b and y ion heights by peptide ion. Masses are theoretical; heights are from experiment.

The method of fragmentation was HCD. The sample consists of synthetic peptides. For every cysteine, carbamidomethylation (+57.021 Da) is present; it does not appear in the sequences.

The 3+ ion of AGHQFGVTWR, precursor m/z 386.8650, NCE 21
175.119 6 y1
231.627 19 y3^2+
266.125 3 b3
281.161 3 y4^2+
299.640 7 b6^2+
349.174 2 b7^2+
361.198 22 y2
394.183 4 b4
399.698 3 b8^2+
462.246 100 y3
541.252 4 b5
544.275 6 y9^2+
561.314 15 y4
598.273 40 b6
618.336 10 y5
697.342 9 b7

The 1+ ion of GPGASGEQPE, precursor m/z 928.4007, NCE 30
148.060 12 y1
155.081 6 b2
212.103 7 b3
245.113 65 y2
283.140 18 b4
370.172 20 b5
373.172 13 y3
427.194 10 b6
502.214 3 y4
556.236 28 b7
646.268 3 y6
684.295 100 b8
774.326 4 y8
781.348 8 b9
871.379 4 y9

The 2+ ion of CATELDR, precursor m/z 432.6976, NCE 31
175.119 41 y1
232.075 21 b2
290.146 10 y2
333.123 11 b3
403.230 31 y3
532.273 29 y4
633.320 100 y5
704.357 22 y6

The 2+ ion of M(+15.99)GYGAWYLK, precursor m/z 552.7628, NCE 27
147.113 27 y1
205.064 33 b2
260.197 19 y2
368.127 33 b3
423.260 20 y3
425.149 3 b4
450.734 4 y7^2+
496.186 3 b5
609.340 21 y4
680.377 13 y5
682.265 4 b6
737.398 100 y6
845.329 5 b7
900.461 37 y7
957.483 37 y8

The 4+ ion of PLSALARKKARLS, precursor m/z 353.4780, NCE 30
106.050 2 y1
211.144 5 b2
298.176 5 b3
348.233 4 y9^3+
369.213 4 b4
371.912 5 y10^3+
375.235 2 y3
400.923 10 y11^3+
429.785 3 y7^2+
438.617 5 y12^3+
446.272 13 y4
465.304 46 y8^2+
521.846 45 y9^2+
557.364 58 y10^2+
574.367 3 y5
600.880 100 y11^2+
702.462 3 y6

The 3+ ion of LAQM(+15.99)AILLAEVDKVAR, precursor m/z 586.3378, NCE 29
175.119 9 y1
185.128 49 b2
237.163 4 y4^2+
246.156 7 y2
294.677 3 y5^2+
313.187 21 b3
344.211 15 y6^2+
345.224 10 y3
408.732 12 y7^2+
444.251 32 y8^2+
460.222 13 b4
473.319 22 y4
500.793 63 y9^2+
531.260 15 b5
557.335 100 y10^2+
588.346 27 y5
613.877 49 y11^2+
644.344 13 b6
649.396 94 y12^2+
687.415 24 y6
722.913 100 y13^2+
757.428 16 b7
786.943 61 y14^2+
816.457 35 y7
822.461 60 y15^2+
870.512 2 b8
887.495 81 y8
1000.579 51 y9
1113.663 44 y10
1226.747 7 y11
1297.784 7 y12

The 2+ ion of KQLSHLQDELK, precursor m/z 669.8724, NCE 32
147.113 66 y1
257.161 18 b2
260.197 65 y2
354.214 1 b6^2+
370.245 23 b3
389.239 28 y3
418.243 6 b7^2+
441.738 6 y7^2+
457.277 9 b4
475.756 18 b8^2+
485.254 8 y8^2+
504.266 23 y4
540.278 51 b9^2+
541.796 9 y9^2+
594.336 21 b5
596.820 49 b10^2+
605.825 30 y10^2+
632.325 31 y5
707.420 21 b6
745.409 44 y6
835.478 12 b7
882.468 43 y7
950.505 30 b8
969.500 79 y8
1079.548 46 b9
1082.584 100 y9
1192.632 31 b10
1210.643 23 y10

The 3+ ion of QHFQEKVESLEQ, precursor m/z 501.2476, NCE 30
147.076 100 y1
266.125 7 b2
276.119 4 y2
413.193 5 b3
513.754 2 b8^2+
557.270 7 b9^2+
613.812 4 b10^2+
670.294 12 b5
678.333 4 b11^2+
798.389 2 b6
961.484 2 y8
1026.500 2 b8

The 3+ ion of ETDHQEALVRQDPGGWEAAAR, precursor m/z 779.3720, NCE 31
175.119 13 y1
246.156 1 y2
317.193 1 y3
388.230 10 y4
457.728 7 y9^2+
483.183 9 b4
517.273 4 y5
579.270 2 y11^2+
590.291 2 b10^2+
611.242 7 b5
657.321 8 y12^2+
706.855 8 y13^2+
711.834 21 b12^2+
740.285 4 b6
760.374 4 y7
763.397 9 y14^2+
798.916 23 y15^2+
811.322 3 b7
817.395 7 y8
863.437 38 y16^2+
910.422 2 b16^2+
914.448 100 y9
924.406 3 b8
927.466 38 y17^2+
974.943 1 b17^2+
995.996 6 y18^2+
1023.474 2 b9
1029.475 3 y10
1053.509 4 y19^2+
1157.533 3 y11
1422.661 2 b12

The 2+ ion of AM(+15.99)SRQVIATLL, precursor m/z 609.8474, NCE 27
132.102 8 y1
245.186 68 y2
345.174 12 b6^2+
346.234 14 y3
401.716 40 b7^2+
417.271 8 y4
437.234 44 b8^2+
487.758 84 b9^2+
544.300 8 b10^2+
590.271 2 b5
689.340 32 b6
802.424 56 b7
873.461 60 b8
974.509 100 b9
1000.615 4 y9
1087.593 14 b10

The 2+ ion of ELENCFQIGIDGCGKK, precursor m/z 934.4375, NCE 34
147.113 19 y1
243.134 22 b2
275.208 10 y2
332.229 16 y3
372.177 7 b3
486.219 11 b4
492.260 11 y4
549.281 69 y5
664.308 36 y6
777.392 11 y7
834.414 100 y8
947.498 57 y9
1075.556 13 y10
1222.625 33 y11
1382.656 12 y12
1496.698 10 y13

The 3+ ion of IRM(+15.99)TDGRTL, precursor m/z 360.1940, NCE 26
132.102 6 y1
209.118 4 b3^2+
233.150 4 y2
259.641 5 b4^2+
270.192 16 b2
317.155 4 b5^2+
389.251 4 y3
405.195 2 y7^2+
417.228 7 b3
423.716 3 b7^2+
446.272 100 y4
474.240 37 b8^2+
483.245 68 y8^2+
518.276 8 b4
561.299 53 y5
662.347 6 y6

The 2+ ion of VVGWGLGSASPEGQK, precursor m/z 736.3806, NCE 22
147.113 5 y1
199.144 20 b2
256.166 10 b3
275.171 1 y2
332.193 8 y3
442.245 30 b4
499.266 12 b5
515.762 3 y11^2+
558.288 38 y5
608.801 28 y12^2+
612.350 38 b6
637.312 87 y13^2+
645.320 35 y6
669.372 10 b7
686.846 15 y14^2+
716.357 22 y7
756.404 7 b8
803.389 24 y8
827.441 13 b9
860.411 100 y9
914.473 12 b10
973.495 25 y10
1030.516 91 y11
1140.568 3 b12
1216.596 5 y12
1273.617 31 y13
1325.648 4 b14